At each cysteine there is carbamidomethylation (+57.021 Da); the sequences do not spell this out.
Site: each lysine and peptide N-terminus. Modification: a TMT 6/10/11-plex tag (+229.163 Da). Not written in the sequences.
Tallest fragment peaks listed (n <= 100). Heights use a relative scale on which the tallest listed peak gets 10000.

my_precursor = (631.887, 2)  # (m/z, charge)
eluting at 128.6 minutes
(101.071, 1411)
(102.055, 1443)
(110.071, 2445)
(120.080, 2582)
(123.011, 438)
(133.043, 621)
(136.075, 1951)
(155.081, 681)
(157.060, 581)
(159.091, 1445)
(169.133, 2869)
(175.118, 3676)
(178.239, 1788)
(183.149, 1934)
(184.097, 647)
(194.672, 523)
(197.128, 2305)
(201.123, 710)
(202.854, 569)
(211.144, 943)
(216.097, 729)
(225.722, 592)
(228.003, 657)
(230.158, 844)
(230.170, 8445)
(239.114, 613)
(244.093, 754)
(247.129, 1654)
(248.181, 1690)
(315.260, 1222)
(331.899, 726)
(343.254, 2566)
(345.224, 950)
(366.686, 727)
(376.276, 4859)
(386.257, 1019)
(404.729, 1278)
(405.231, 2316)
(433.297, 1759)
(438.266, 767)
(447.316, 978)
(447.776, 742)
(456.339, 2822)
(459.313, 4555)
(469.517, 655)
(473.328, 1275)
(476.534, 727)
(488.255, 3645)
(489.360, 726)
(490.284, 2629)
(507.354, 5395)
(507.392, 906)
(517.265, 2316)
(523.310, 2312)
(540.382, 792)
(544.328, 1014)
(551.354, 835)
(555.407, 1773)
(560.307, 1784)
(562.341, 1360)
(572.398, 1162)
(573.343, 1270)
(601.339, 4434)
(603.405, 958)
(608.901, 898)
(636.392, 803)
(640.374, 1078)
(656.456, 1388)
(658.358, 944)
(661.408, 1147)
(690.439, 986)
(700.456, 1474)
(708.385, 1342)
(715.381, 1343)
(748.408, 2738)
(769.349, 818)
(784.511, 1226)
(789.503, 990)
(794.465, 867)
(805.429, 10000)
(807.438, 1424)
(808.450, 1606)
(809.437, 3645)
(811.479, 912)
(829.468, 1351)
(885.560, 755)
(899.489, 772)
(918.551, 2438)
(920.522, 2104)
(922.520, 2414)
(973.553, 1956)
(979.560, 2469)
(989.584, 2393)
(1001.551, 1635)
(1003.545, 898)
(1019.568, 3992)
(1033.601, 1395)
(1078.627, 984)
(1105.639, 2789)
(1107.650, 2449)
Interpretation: LIFSVEAVR (0.99)
Elemental formula: C56[13C]4H100N13[15N]O15
Calculated monoisotopic mass: 1261.7597 Da
Share of listed intensity explained: 21%
Bond coverage: 8 of 8
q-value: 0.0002
Protein match: Acetoacetyl-CoA synthetase (AACS, A0ABI8A6Q5)
Protein positions: 203-211
Species: Felis catus
Observed mass: 1261.759 Da
Order not fixed by the main ion series: none
Matched peaks: Imm-E = 102.055, Imm-F = 120.080, y1 = 175.118, tag ion = 230.170, a1 = 315.260, b1 = 343.254, y3 = 345.224, b2 = 456.339, y5 = 573.343, b3 = 603.405, b4 = 690.439, b5 = 789.503, y7 = 807.438, b6 = 918.551, y8 = 920.522, b7 = 989.584

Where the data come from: Taxon: Felis catus. Sample conditions: material: kidney cortex. Protein digestion was performed with trypsin. Source instrument: Orbitrap Fusion Lumos.